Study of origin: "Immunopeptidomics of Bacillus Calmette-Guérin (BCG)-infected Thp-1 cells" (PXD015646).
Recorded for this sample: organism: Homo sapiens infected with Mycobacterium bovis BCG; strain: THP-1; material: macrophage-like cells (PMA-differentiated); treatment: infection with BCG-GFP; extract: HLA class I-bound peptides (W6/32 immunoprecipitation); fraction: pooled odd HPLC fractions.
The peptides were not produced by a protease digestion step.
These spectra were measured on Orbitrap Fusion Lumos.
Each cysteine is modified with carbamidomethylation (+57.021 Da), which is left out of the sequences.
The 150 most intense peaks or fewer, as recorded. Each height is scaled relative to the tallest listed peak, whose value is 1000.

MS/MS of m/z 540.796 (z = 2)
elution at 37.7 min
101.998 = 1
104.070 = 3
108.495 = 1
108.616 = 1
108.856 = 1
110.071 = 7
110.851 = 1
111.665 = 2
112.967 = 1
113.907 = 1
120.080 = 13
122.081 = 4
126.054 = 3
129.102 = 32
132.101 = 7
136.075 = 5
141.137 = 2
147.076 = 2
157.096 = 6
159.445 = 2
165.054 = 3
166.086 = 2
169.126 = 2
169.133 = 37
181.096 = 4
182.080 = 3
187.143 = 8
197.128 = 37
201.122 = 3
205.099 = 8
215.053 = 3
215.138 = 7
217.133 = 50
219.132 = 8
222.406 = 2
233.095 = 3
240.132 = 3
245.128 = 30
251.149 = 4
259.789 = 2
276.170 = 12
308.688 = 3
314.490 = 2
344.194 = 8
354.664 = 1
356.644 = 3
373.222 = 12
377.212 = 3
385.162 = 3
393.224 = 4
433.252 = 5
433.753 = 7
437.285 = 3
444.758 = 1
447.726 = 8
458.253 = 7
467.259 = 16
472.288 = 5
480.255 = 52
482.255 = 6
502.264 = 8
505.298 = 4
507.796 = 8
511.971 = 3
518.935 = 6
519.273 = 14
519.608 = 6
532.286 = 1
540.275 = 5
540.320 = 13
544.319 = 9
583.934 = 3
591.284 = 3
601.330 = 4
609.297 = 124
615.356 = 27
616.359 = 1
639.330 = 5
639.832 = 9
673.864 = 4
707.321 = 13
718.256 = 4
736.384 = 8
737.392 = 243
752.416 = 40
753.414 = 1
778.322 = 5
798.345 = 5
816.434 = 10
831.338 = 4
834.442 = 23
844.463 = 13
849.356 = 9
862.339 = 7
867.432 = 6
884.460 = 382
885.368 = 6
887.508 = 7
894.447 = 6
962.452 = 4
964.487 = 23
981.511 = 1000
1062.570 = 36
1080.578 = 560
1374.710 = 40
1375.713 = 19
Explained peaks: 166.086 y1 +F | 393.224 y3 +RA | 480.255 y4 +S | 609.297 y5 +E | 737.392 y6 +K | 884.460 y7 +F | 981.511 y8 +P | 197.128 b2 +VP | 344.194 b3 +F | 472.288 b4 +K | 601.330 b5 +E | 844.463 b7 +SR | 458.253 b8^2+ +A | 591.284 y5-H2O | 867.432 y7-NH3 | 964.487 y8-NH3 | 482.255 y8-H2O^2+ | 169.133 a2 | 1080.578 prec | 217.133 PF-CO internal | 245.128 PF internal | 276.170 FK internal | 373.222 PFK internal | 502.264 PFKE internal | 120.080 imm F
Shortlist: {"VPFKESRAF": "near certain, 99%"}
Modified residues: none
Calculated monoisotopic mass: 1079.5764 Da
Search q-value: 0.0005
Measured neutral mass: 1079.577 Da
Stretches of unproven order: none